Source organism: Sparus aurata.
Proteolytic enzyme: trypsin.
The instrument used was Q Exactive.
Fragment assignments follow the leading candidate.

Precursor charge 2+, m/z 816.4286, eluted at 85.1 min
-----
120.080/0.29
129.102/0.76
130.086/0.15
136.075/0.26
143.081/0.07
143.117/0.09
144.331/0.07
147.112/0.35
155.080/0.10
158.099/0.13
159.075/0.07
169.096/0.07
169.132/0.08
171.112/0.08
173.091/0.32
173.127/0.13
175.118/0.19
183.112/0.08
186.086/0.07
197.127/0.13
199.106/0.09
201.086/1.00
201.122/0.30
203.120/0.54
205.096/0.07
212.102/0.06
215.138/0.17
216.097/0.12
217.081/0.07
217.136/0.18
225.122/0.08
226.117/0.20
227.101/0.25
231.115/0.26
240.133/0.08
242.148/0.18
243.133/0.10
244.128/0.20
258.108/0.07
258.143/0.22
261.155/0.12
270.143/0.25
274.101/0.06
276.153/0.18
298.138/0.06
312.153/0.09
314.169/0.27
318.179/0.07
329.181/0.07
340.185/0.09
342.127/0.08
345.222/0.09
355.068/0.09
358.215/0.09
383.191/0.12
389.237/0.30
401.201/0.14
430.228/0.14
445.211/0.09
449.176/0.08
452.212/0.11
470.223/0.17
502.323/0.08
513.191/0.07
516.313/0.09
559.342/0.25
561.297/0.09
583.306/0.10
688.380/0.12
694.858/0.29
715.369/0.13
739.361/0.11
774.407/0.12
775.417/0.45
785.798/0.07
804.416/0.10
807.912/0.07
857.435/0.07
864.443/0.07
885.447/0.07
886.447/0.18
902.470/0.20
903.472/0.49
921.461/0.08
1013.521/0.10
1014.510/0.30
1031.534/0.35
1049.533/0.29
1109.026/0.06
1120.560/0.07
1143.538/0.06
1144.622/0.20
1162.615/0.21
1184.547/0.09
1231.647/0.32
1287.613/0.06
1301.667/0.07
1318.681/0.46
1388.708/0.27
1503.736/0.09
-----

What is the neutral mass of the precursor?
The value is 1630.843 Da, the product of (m/z − 1.00728) and 2.

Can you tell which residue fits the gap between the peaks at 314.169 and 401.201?
The residue matching the gap of 87.032 is serine (S), residue mass 87.032.

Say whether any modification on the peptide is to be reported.
None.

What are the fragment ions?
129.102  y1-18
130.086  y1-17
143.117  int GL-28
147.112  y1
171.112  int GL
173.091  a2
173.127  int IS-28
183.112  int IS-18
201.086  b2
201.122  int IS
215.138  int EI-28
216.097  int QS
217.081  int SE
225.122  int EI-18
242.148  int LQ
243.133  int EI
258.143  y2-18
274.101  int SEG
276.153  y2
314.169  b3
329.181  int SLQ
383.191  b4-18
389.237  y3
401.201  b4
470.223  b5-18
502.323  y4
559.342  y5
583.306  b6-18
688.380  y6
775.417  y7
807.912  parent-17^2+
857.435  b8
886.447  y8-17
903.472  y8
1013.521  y9-18
1014.510  y9-17
1031.534  y9
1144.622  y10
1231.647  y11
1318.681  y12

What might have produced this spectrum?
- AEISSLQQSEGLLEK (confidence 99%)

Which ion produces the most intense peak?
Peak at m/z 201.086, assigned b2: the first 2 residues (AE), charge 1+.

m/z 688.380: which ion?
Ion y6 is the peak at m/z 688.380: the last 6 residues (EGLLEK), charge 1+.